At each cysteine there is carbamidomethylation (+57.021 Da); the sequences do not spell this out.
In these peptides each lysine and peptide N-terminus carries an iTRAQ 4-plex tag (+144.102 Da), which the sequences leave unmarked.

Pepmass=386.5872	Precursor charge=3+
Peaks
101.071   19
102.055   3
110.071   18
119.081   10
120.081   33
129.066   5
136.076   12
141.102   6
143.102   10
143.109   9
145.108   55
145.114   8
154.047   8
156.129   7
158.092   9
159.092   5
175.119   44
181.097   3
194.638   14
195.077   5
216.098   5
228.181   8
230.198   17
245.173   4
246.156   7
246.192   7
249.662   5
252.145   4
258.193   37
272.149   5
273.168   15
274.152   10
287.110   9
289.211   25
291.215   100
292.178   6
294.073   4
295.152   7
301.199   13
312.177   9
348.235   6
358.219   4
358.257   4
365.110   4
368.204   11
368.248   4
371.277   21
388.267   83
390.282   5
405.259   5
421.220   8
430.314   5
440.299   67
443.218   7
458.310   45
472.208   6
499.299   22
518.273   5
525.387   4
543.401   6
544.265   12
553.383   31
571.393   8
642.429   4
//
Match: IISLAQPK (confidence 99%)
Mods: only the fixed ones
Elemental formula: C48[13C]6H96N12[15N]2O13
Theoretical neutral mass: 1156.7423 Da
Matched intensity: 56%
Cleavages seen: 7 of 7
From protein: Sperm microtubule associated protein 2 (Spmap2, Q9JMB1)
Position in protein: 328-335
Peak identities:
291.215 y1
388.267 y2
194.638 y2²⁺
258.193 b1
371.277 b2
458.310 b3
571.393 b4
642.429 b5
499.299 y3-NH3
440.299 b3-H2O
553.383 b4-H2O
230.198 a1
430.314 a3
543.401 a4
101.071 imm. Q
145.108 tag ion

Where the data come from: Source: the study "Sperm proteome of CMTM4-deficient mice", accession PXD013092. The origin of the sample is Mus musculus. Recorded for this sample: material: sperm; itraq mix: Cmtm4 knockout and wild type. Proteins were cut into peptides with trypsin. Acquisition was done on Q Exactive.